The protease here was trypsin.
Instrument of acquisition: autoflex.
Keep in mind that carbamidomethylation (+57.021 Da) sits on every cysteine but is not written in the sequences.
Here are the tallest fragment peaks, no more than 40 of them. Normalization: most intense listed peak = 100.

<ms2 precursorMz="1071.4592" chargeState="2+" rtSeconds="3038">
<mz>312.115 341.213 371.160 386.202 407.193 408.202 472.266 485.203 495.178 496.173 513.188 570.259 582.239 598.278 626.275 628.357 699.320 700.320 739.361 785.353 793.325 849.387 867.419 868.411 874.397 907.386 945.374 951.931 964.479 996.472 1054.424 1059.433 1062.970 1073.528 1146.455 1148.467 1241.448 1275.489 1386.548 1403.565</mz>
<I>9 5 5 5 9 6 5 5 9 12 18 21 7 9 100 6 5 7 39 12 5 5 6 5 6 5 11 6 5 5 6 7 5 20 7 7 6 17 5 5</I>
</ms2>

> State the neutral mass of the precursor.
The value is 2140.904 Da, the product of (m/z − 1.00728) and 2.

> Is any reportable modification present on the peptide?
Yes. The peptide carries the following: cyclisation to pyroglutamate on the N-terminus.

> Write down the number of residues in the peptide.
Peptide length = 18 residues.

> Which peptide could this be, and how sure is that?
[Gln->pyro-Glu]-QEASNLLQESNCSQYMEK (0.99)

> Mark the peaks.
b3 at 312.115 | int. ASNL at 386.202 | y3 at 407.193 | b5-H2O at 495.178 | b5-NH3 at 496.173 | b5 at 513.188 | y4 at 570.259 | a6 at 598.278 | b6 at 626.275 | b7 at 739.361 | y6 at 785.353 | b8 at 867.419 | y15-NH3 2+ at 907.386 | y7 at 945.374 | b9 at 996.472 | y8 at 1059.433 | y9 at 1146.455 | y10 at 1275.489 | y11-NH3 at 1386.548 | y11 at 1403.565

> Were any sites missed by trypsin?
No missed sites.

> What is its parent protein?
Cullin-2 (CUL2, Q13617), residues 221 to 238.